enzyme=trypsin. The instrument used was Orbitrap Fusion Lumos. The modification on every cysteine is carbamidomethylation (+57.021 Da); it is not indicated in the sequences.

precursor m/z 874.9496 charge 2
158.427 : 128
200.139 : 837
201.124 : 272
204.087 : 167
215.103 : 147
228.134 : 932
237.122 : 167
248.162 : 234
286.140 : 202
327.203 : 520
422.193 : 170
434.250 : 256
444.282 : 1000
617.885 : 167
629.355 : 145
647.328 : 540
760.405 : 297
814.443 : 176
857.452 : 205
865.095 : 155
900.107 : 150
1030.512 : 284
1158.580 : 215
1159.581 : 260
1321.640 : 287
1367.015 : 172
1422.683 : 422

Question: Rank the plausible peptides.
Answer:
- NLVTYQTDANGQPVTK, probability 0.99

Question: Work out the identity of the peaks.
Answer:
200.14  a2
201.12  internal-VT
228.13  b2
248.16  y2
327.20  b3
444.28  y4
629.36  y6
814.44  y8
1030.51  y10
1158.58  y11
1159.58  y11 iso1
1321.64  y12
1422.68  y13

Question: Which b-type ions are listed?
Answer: b2 and b3.

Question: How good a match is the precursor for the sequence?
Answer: The error is +6.0 ppm, given a calculated m/z of 874.9443.

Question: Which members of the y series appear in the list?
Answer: y2, y4, y6, y8, y10, y11, y12 and y13.

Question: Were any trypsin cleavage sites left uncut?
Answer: None present.